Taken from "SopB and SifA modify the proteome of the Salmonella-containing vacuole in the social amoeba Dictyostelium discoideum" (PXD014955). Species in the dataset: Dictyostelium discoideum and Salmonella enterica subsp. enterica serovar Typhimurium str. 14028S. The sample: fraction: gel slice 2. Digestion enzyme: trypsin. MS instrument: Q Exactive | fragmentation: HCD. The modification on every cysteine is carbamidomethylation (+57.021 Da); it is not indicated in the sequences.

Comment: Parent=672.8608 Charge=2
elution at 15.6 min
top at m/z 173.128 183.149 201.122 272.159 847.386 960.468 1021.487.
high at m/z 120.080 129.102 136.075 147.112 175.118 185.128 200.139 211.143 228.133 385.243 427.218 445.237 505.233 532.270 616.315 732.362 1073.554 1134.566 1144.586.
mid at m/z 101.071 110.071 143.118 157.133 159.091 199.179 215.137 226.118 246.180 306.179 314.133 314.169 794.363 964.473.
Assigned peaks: 175.118 (y1+ +R) | 505.233 (y4+ +NSE) | 732.362 (y6+ +NL) | 847.386 (y7+ +D) | 960.468 (y8+ +L) | 1073.554 (y9+ +L) | 1144.586 (y10+ +A) | 201.122 (b2+ +SI) | 272.159 (b3+ +A) | 385.243 (b4+ +L) | 173.128 (a2+) | 157.133 (internal-IA-CO) | 185.128 (internal-IA) | 200.139 (internal-NL-CO) | 228.133 (internal-NL)
Sequence: SIALLDNLNSER [0.99]
Mods: none
Formula: C56H97N17O21
Calculated monoisotopic mass: 1343.7045 Da
Error: +1.9 ppm
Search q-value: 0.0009
Protein: Dynein heavy chain, cytoplasmic (dhcA, P34036)
Residues the ladder does not order: S1-I2, N7-L8, N9-E11